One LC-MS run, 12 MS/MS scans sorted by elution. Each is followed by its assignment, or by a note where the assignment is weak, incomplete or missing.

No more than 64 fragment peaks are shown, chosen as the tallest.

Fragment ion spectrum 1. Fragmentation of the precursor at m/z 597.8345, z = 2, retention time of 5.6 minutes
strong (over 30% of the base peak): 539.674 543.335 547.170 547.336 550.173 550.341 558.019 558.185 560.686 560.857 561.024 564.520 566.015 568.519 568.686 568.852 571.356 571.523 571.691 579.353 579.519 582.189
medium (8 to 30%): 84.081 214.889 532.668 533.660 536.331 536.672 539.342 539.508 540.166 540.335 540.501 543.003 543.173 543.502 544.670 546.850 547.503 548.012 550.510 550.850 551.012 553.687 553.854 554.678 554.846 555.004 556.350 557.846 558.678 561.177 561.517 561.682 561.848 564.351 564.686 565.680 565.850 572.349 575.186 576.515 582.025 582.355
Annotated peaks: no ion series assigned
Best candidate: unassigned

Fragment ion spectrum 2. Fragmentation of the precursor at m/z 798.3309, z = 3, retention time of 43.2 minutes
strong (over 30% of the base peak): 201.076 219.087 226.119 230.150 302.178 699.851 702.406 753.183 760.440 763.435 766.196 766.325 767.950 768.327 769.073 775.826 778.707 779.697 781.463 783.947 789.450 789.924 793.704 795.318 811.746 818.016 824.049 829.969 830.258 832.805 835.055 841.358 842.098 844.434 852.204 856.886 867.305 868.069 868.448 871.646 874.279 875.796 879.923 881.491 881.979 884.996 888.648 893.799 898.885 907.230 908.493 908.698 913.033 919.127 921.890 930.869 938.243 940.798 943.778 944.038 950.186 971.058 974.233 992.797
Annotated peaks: no ion series assigned
Best candidate: unassigned

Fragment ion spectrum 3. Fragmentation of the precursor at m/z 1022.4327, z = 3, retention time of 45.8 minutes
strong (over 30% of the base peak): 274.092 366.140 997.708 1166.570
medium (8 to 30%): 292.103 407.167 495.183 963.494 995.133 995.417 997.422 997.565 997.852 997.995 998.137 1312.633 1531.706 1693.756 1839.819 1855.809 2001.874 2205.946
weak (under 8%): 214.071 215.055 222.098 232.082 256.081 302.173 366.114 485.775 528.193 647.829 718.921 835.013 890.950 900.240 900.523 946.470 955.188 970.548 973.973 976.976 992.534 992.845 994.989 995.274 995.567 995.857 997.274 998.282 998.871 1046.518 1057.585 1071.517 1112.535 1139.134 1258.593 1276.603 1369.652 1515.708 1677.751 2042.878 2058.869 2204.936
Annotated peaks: no ion series assigned
Best candidate: no peptide assigned

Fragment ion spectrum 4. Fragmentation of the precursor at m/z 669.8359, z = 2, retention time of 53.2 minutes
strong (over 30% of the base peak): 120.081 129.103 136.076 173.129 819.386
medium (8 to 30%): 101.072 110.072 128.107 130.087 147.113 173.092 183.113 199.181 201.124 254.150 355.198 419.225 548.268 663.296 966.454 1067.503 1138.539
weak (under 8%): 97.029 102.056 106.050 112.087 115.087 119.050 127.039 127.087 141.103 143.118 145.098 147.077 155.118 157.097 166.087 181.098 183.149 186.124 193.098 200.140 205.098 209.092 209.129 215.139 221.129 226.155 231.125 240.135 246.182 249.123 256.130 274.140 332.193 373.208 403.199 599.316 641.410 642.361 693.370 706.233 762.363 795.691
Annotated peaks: no ion series assigned
Best candidate: unassigned

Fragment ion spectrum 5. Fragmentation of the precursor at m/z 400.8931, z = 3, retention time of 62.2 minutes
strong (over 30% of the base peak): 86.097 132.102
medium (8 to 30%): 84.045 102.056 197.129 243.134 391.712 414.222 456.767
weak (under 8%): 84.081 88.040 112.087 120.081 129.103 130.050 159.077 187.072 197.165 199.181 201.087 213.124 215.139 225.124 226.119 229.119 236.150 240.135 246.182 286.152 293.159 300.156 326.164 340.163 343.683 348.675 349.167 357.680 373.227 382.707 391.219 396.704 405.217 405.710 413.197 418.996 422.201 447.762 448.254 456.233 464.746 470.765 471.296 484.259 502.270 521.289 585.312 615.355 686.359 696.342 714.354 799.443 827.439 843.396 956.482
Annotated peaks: 132.102 -> y1 | 286.152 -> b2 | 585.312 -> b5 | 293.159 -> b5(2+) | 714.354 -> b6 | 357.680 -> b6(2+) | 827.439 -> b7 | 414.222 -> b7(2+) | 470.765 -> b8(2+) | 243.134 -> y2-H2O | 696.342 -> b6-H2O | 348.675 -> b6-H2O(2+) | 349.167 -> b6-NH3(2+) | 405.217 -> b7-H2O(2+) | 405.710 -> b7-NH3(2+) | 686.359 -> a6 | 799.443 -> a7 | 84.045 -> imm. E-H2O | 84.081 -> imm. K-NH3 | 86.097 -> imm. L/I | 102.056 -> imm. E | 112.087 -> imm. R-NH3
Best candidate: REKGNEILEL, fairly confident, 95%
Mods: none; Monoisotopic mass: 1199.6510 Da; Explained intensity: 66%; Bond coverage: 6 of 9

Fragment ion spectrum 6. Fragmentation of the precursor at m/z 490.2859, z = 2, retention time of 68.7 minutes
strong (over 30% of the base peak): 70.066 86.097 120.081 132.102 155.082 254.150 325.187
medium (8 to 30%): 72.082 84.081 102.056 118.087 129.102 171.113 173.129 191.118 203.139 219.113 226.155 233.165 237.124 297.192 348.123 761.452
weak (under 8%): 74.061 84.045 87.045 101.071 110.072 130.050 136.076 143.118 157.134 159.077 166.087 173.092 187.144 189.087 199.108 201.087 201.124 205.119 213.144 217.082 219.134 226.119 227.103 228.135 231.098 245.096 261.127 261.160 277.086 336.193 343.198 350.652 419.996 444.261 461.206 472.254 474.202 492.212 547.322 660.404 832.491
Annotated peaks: 132.102 -> y1 | 219.134 -> y2 | 547.322 -> y5 | 660.404 -> y6 | 761.452 -> y7 | 832.491 -> y8 | 219.113 -> b2 | 201.124 -> y2-H2O | 191.118 -> a2 | 74.061 -> imm. T | 86.097 -> imm. L/I | 120.081 -> imm. F
Best candidate: FATIRTASL, fairly confident, 95%
Mods: none; Monoisotopic mass: 978.5498 Da; Explained intensity: 36%; Bond coverage: 6 of 8

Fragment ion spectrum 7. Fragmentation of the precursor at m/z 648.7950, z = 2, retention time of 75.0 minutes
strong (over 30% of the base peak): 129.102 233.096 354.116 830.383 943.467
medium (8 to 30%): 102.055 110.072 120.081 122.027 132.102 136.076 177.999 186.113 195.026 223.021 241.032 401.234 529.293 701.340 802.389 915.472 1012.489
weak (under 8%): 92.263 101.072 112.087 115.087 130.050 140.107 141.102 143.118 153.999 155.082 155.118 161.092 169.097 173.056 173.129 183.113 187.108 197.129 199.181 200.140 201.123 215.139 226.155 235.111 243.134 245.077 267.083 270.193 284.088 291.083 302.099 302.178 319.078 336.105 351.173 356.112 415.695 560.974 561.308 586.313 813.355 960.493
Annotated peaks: no ion series assigned
Best candidate: no reliable match

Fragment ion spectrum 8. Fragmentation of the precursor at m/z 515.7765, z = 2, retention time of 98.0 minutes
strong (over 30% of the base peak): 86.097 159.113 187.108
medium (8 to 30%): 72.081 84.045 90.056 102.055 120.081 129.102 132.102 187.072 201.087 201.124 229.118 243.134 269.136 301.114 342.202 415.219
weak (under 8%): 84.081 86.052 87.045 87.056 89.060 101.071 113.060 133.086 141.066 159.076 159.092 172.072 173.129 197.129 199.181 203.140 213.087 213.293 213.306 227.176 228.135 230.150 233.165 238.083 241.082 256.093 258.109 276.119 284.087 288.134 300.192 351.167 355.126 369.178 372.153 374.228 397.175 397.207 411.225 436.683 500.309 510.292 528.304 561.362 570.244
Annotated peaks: 90.056 -> y1 | 276.119 -> y3 | 187.108 -> b2 | 300.192 -> b3 | 415.219 -> b4 | 528.304 -> b5 | 201.087 -> y2-H2O | 258.109 -> y3-H2O | 372.153 -> y4-H2O | 397.207 -> b4-H2O | 510.292 -> b5-H2O | 159.113 -> a2 | 500.309 -> a5 | 159.076 -> int. GE-CO | 172.072 -> int. NG | 187.072 -> int. GE | 199.181 -> int. II-CO | 201.124 -> int. ID-CO | 227.176 -> int. II | 228.135 -> int. IN | 229.118 -> int. ID | 301.114 -> int. NGE | 342.202 -> int. IDI | 72.081 -> imm. V | 84.045 -> imm. E-H2O | 86.097 -> imm. L/I | 87.056 -> imm. N | 102.055 -> imm. E
Best candidate: SVIDIINGEA, fairly confident, 90%
Mods: none; Monoisotopic mass: 1029.5342 Da; Explained intensity: 66%; Bond coverage: 6 of 9

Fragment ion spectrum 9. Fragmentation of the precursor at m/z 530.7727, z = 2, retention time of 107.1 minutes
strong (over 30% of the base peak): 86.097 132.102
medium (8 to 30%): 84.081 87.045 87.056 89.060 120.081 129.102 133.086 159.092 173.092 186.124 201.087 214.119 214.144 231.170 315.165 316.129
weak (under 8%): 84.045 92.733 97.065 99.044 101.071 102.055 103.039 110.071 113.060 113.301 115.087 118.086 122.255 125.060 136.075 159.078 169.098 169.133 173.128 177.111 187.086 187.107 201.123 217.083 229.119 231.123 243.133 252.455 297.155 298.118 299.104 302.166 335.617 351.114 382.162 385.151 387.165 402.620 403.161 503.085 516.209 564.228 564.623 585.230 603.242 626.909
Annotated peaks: 132.102 -> y1 | 231.170 -> y2 | 201.087 -> b2 | 387.165 -> b3 | 516.209 -> b4 | 603.242 -> b5 | 585.230 -> b5-H2O | 173.092 -> a2 | 173.128 -> int. SI-CO | 186.124 -> int. NV-CO | 201.123 -> int. SI | 214.119 -> int. NV | 217.083 -> int. ES | 297.155 -> int. SIN-H2O | 298.118 -> int. EW-H2O | 315.165 -> int. SIN | 316.129 -> int. EW | 385.151 -> int. WES-H2O | 403.161 -> int. WES | 84.045 -> imm. E-H2O | 86.097 -> imm. L/I | 87.056 -> imm. N | 102.055 -> imm. E | 159.092 -> imm. W
Best candidate: AEWESINVL, fairly confident, 90%
Mods: none; Monoisotopic mass: 1059.5237 Da; Explained intensity: 62%; Bond coverage: 6 of 8

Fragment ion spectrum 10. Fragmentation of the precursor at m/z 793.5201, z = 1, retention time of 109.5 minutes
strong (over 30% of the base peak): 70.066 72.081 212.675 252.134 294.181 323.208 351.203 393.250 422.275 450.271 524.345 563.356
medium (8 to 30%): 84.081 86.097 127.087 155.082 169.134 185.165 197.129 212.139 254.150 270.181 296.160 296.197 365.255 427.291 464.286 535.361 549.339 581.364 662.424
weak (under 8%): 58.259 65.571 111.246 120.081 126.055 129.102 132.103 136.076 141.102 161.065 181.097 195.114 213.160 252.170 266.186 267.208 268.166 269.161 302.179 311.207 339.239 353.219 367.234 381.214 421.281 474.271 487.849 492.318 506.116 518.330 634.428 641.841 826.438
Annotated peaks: 132.103 -> y1 | 427.291 -> y4 | 524.345 -> y5 | 581.364 -> y6 | 213.160 -> b2 | 270.181 -> b3 | 367.234 -> b4 | 464.286 -> b5 | 563.356 -> b6 | 662.424 -> b7 | 185.165 -> a2 | 339.239 -> a4 | 535.361 -> a6 | 634.428 -> a7 | 252.134 -> int. GPP | 268.166 -> int. IGP | 294.181 -> int. PPV | 296.197 -> int. PVV | 351.203 -> int. GPPV | 393.250 -> int. PPVV | 70.066 -> imm. P | 72.081 -> imm. V | 86.097 -> imm. L/I
Best candidate: VIGPPVVL, fairly confident, 95%
Mods: none; Monoisotopic mass: 792.5109 Da; Explained intensity: 53%; Bond coverage: 6 of 7

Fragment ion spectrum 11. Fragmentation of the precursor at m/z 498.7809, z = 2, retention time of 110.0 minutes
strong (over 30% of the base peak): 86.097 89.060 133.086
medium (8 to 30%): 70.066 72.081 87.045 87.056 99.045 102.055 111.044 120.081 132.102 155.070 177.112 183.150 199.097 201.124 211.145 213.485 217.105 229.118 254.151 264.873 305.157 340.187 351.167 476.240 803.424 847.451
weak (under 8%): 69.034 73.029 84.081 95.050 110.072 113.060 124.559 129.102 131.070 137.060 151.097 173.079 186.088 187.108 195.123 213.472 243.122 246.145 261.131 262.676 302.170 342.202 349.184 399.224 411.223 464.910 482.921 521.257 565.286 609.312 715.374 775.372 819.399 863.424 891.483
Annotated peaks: no ion series assigned
Best candidate: none found

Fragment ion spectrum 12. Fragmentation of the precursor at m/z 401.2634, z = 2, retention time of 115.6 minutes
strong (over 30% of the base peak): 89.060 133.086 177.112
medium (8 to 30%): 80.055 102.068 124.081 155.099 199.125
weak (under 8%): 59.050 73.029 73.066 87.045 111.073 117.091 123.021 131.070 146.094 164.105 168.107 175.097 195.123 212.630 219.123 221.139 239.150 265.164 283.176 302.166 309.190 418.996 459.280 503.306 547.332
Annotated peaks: no ion series assigned
Best candidate: no peptide assigned

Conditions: The sample analysed here came from Homo sapiens. The study examines how knocking out single genes of the HLA class I antigen processing and presentation machinery (B2M, TAP1, TAP2, TAPBP, IRF2, PDIA3, ERAP1, GANAB, SPPL3, CANX, CALR) in isogenic HAP1 cells changes the presented immunopeptidome compared with wild type cells. Three biological replicates per clone were immunoprecipitated for HLA-I peptides and measured by DDA and DIA, alongside shotgun proteomics. Conditions of this sample: strain: HAP1; material: cultured cells; extract: HLA class I immunopeptides (W6/32 immunoprecipitation). Enzyme field: none; sample not digested. The instrument in this experiment was Q Exactive HF; ions were fragmented by HCD.